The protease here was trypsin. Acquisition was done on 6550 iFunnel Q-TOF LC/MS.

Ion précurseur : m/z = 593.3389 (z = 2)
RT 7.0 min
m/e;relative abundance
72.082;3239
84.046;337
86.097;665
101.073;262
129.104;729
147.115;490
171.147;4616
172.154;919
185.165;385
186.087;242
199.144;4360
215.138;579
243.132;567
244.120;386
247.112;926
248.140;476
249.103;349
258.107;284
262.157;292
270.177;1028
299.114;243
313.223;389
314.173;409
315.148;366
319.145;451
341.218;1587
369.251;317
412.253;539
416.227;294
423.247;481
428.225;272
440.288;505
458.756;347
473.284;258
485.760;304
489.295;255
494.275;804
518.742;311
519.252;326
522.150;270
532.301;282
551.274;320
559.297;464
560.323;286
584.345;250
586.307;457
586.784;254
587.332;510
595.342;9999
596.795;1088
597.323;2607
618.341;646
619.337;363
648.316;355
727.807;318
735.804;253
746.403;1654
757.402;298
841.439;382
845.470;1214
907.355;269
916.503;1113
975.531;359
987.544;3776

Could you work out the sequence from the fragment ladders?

The uncharged mass of the precursor at m/z 593.3389 (2+) is 1184.663 Da.

Reading the y ions from the C-terminus, with water plus a proton (19.018) as the start:
y1 147.115: +128.097 = K
y(n) 489.295: +342.180 = possibly R + W (order not shown)
y(n) 618.341: +129.046 = E
y(n) 746.403: +128.062 = Q
y(n) 845.470: +99.067 = V
y(n) 916.503: +71.033 = A
y(n) 987.544: +71.041 = A
Delta (MH+ - last y): 198.13 = a gap consistent with V + V

b series read N-terminus first; origin at a proton (1.007):
b2 199.144: +198.137 = a gap consistent with V + V
b3 270.177: +71.033 = A
b4 341.218: +71.041 = A
b5 440.288: +99.070 = V

Result: <198.137>AAVQE<342.180>K, incomplete where a mass is shown.

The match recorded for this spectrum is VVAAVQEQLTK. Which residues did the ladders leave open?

VV weighs 198.137, for the gap of 198.137.
QLT weighs 342.190, for the gap of 342.180.
Calculated mass 1184.676 Da; observed 1184.663 Da.

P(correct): 99%
Peak assignments: a2 at 171.147; b2 at 199.144; y9 at 987.544; imm V at 72.082; y6 at 746.403; b4 at 341.218; y7 at 845.470; y8 at 916.503; b3 at 270.177; y9 2+ at 494.275; imm L/I at 86.097; y5 at 618.341; internal LT at 215.138; b5 at 440.288; y1 at 147.115; y7 2+ at 423.247; a4 at 313.223; y8 2+ at 458.756; imm E-H2O at 84.046; y9-NH3 2+ at 485.760; internal QE at 258.107; y4 at 489.295; parent-H2O 2+ at 584.345